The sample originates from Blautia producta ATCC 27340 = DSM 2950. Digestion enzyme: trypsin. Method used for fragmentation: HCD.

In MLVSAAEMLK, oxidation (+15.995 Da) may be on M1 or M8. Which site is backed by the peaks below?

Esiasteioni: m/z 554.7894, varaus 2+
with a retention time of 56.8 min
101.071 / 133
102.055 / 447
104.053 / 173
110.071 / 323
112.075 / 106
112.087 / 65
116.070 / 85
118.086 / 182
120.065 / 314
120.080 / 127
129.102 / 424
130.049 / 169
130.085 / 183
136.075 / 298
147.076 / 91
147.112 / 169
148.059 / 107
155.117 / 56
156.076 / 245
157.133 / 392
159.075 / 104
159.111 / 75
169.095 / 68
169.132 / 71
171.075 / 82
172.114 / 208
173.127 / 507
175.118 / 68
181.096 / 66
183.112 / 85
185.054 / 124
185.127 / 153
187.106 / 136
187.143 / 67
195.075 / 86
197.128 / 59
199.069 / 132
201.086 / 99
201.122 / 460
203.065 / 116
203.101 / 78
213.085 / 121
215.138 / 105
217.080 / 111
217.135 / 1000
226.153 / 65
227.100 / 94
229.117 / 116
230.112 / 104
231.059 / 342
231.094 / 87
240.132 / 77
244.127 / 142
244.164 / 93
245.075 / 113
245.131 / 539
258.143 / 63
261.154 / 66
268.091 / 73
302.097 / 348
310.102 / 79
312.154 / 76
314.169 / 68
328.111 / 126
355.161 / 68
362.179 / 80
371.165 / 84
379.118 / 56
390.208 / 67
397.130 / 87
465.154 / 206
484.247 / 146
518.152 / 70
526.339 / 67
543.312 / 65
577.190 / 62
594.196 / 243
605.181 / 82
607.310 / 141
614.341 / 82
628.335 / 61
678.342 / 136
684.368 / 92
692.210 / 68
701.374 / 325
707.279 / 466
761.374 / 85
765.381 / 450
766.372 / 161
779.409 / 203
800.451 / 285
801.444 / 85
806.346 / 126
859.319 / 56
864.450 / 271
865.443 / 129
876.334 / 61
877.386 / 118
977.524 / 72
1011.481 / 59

The site is M8: MLVSAAEM[Oxidation]LK. Compatible with b2 at 245.131, y7 at 765.381 and y8 at 864.450: M8. Not compatible: M1.

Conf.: very strong, 99%
Ion assignments:
y1: 147.112
y5: 607.310
y6: 678.342
y7: 765.381
y8: 864.450
y9: 977.524
b2: 245.131
y1-H2O: 129.102
y1-NH3: 130.085
y3-NH3: 390.208
y5-CH4SO: 543.312
y7-CH4SO: 701.374
y8-CH4SO: 800.451
a2: 217.135
internal-SAA: 230.112
internal-VSA-H2O: 240.132
internal-VSA: 258.143
immonium E: 102.055
immonium M: 104.053